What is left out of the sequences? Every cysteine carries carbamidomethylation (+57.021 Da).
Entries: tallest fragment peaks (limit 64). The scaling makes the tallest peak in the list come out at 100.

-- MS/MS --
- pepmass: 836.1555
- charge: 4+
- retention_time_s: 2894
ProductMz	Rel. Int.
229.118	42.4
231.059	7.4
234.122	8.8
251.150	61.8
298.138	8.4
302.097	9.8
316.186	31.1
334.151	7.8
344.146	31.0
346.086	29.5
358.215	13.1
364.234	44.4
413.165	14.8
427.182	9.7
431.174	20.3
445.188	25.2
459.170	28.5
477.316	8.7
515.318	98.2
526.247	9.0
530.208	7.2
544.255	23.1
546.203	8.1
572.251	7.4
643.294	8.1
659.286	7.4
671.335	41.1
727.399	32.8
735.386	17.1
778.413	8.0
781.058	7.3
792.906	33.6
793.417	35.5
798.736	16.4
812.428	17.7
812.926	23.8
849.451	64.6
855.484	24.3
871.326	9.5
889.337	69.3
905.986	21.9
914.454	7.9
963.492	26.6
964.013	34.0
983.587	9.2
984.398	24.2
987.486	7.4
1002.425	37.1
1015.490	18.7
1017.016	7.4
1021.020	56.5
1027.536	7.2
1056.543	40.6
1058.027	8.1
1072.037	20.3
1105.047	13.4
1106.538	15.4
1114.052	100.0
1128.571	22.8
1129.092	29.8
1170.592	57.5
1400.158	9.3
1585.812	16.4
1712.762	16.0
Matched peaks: 229.118 [b2] | 231.059 [internal-DD] | 302.097 [internal-DAD] | 344.146 [b3] | 346.086 [internal-DDD] | 427.182 [b4-H2O] | 431.174 [internal-DDTV] | 445.188 [b4] | 459.170 [internal-DDDI] | 515.318 [y5] | 526.247 [b5-H2O] | 544.255 [b5] | 659.286 [b6] | 727.399 [y7] | 735.386 [y13++] | 792.906 [y14++] | 849.451 [y15++] | 855.484 [y8] | 871.326 [b8-H2O] | 889.337 [b8] | 905.986 [y16++] | 963.492 [y17++] | 983.587 [y9] | 984.398 [b9-H2O] | 1002.425 [b9] | 1021.020 [y18++] | 1056.543 [y19++] | 1105.047 [y20-H2O++] | 1114.052 [y20++] | 1170.592 [y21++]
Suggested sequence: LDDTVDDDIIDADDLLDEEDLKKPDPASLK [99%]
Elemental formula: C142H229N33O59; Intensity explained: 62%; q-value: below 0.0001; Precursor neutral mass: 3340.593 Da; Order taken from the database: L1-D2, E18-L21, P24-D25, P26-K30

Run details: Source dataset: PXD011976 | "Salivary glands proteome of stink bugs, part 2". Organism(s): Nezara viridula. Conditions of this sample: material: salivary glands; sex and stage: mature female; extract: soluble protein extract, trypsin digest. The peptides result from digestion with trypsin. The measurements were made on Q Exactive Plus.